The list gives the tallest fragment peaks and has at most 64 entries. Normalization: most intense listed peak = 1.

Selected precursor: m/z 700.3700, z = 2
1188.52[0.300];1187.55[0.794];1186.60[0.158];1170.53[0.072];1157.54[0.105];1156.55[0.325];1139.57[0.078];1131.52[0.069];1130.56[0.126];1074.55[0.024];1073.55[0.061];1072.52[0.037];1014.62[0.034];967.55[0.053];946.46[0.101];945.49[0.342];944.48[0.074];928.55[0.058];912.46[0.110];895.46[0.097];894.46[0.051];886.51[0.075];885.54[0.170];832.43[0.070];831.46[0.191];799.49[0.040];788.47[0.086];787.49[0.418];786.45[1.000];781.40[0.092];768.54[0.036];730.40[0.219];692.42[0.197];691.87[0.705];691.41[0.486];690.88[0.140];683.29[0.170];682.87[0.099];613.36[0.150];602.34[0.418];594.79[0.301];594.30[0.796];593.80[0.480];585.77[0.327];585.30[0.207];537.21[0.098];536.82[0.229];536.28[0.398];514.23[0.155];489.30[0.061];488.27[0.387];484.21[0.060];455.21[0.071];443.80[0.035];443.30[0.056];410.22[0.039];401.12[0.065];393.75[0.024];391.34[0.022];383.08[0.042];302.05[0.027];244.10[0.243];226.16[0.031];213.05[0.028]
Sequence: IVGGQNTQNPFPK
P(correct): 99%
Formula: C62H98N18O19
Theoretical neutral mass: 1398.7256 Da
Mass error: -0.1 ppm
Taxon: Acidithiobacillus caldus
Precursor neutral mass: 1398.725 Da
Order not fixed by the main ion series: I1-V2, P12-K13
Ions assigned:
1188.52[0.300] (y11 iso1);1187.55[0.794] (y11);1186.60[0.158] (?);1170.53[0.072] (y11-17);1157.54[0.105] (b11 iso1);1156.55[0.325] (b11);1139.57[0.078] (b11-17);1131.52[0.069] (y10 iso1);1130.56[0.126] (y10);1074.55[0.024] (y9 iso1);1073.55[0.061] (y9);1072.52[0.037] (?);1014.62[0.034] (?);967.55[0.053] (?);946.46[0.101] (y8 iso1);945.49[0.342] (y8);944.48[0.074] (?);928.55[0.058] (?);912.46[0.110] (b9);895.46[0.097] (b9-17);894.46[0.051] (b9-18);886.51[0.075] (?);885.54[0.170] (?);832.43[0.070] (y7 iso1);831.46[0.191] (y7);799.49[0.040] (?);788.47[0.086] (?);787.49[0.418] (?);786.45[1.000] (?);781.40[0.092] (b8-17);768.54[0.036] (?);730.40[0.219] (y6);692.42[0.197] (?);691.87[0.705] (?);691.41[0.486] (parent-18^2);690.88[0.140] (?);683.29[0.170] (?);682.87[0.099] (?);613.36[0.150] (?);602.34[0.418] (y5);594.79[0.301] (?);594.30[0.796] (y11^2);593.80[0.480] (?);585.77[0.327] (?);585.30[0.207] (y5-17 or y11-18^2);537.21[0.098] (?);536.82[0.229] (?);536.28[0.398] (?);514.23[0.155] (?);489.30[0.061] (y4 iso1);488.27[0.387] (y4);484.21[0.060] (?);455.21[0.071] (b5);443.80[0.035] (?);443.30[0.056] (?);410.22[0.039] (?);401.12[0.065] (?);393.75[0.024] (?);391.34[0.022] (y3);383.08[0.042] (?);302.05[0.027] (?);244.10[0.243] (y2);226.16[0.031] (y2-18);213.05[0.028] (b2)

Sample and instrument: The biological material was derived from Acidithiobacillus caldus. Proteolytic enzyme: trypsin. Recorded on LTQ Orbitrap Elite. Fragment m/z values are accurate only to about 0.5.